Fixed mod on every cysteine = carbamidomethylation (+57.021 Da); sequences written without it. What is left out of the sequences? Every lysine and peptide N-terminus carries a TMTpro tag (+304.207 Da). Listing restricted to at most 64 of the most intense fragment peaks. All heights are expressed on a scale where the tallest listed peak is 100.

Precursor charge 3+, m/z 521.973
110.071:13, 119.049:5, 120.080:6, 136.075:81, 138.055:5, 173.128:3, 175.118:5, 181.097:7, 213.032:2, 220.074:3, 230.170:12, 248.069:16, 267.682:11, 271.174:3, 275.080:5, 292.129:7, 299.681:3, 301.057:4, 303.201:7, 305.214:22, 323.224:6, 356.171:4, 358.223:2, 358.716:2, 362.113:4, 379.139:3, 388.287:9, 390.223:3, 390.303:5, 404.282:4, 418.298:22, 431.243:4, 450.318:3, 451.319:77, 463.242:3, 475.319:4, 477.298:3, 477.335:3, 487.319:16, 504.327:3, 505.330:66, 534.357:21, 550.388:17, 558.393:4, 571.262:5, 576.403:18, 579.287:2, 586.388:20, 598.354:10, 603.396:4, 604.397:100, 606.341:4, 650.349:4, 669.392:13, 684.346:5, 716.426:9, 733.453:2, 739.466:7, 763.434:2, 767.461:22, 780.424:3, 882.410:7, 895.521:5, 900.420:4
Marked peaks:
451.319: y1
598.354: y2
299.681: y2^2
669.392: y3
418.298: b1
505.330: b2
604.397: b3
767.461: b4
895.521: b5
534.357: y2-CH4SO
267.682: y2-CH4SO^2
733.453: y4-CH4SO
780.424: y4-NH3
487.319: b2-H2O
586.388: b3-H2O
390.303: a1
477.335: a2
576.403: a3
739.466: a4
292.129: int(YQ)
136.075: imm(Y)
305.214: tag ion
Peptide call: LSVYQAM(+15.99)K [high, 99%]
Formula: C58[13C]14H120N12[15N]4O19S | Calculated monoisotopic mass: 1562.8987 Da | Organism: Mus musculus | Observed mass: 1562.897 Da | Residues the ladder does not order: none

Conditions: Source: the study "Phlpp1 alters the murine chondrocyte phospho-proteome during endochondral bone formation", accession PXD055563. Sample: Mus musculus. The proteins underwent trypsin digestion. Spectra were acquired on Orbitrap Fusion Lumos.